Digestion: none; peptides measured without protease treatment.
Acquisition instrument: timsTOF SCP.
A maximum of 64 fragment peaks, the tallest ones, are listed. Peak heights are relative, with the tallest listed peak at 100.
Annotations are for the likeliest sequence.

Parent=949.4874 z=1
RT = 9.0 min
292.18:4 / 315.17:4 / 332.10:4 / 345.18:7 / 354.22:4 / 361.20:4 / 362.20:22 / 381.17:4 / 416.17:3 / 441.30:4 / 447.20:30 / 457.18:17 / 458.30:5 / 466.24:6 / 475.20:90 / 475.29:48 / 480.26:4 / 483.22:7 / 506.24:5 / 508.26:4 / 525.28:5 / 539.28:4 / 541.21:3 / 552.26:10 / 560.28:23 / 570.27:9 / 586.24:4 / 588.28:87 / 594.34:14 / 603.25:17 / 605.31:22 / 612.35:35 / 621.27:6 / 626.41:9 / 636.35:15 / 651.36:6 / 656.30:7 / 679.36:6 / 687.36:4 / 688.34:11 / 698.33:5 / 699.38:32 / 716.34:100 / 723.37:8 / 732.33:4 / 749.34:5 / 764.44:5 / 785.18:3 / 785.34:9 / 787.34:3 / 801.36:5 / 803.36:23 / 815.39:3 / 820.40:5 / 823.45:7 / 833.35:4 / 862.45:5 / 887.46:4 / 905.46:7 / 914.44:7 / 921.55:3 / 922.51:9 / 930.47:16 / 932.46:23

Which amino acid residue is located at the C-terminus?
Lysine [K].

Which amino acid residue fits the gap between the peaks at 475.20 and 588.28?
The distance between the peaks is 113.08, which fits the residue mass of leucine or isoleucine (L/I), 113.08.

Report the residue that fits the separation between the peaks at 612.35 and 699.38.
Gap: 87.03 | Match: serine (S) | Residue mass: 87.03

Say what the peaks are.
362.20 [y3], 447.20 [a4], 457.18 [b4-H2O], 466.24 [internal-SHIQ], 475.20 [b4], 475.29 [y4], 560.28 [a5], 570.27 [b5-H2O], 588.28 [b5], 594.34 [y5-H2O], 612.35 [y5], 688.34 [a6], 698.33 [b6-H2O], 699.38 [y6], 716.34 [b6], 862.45 [y7]

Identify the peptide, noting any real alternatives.
SYSHIQSK (prob. 99%)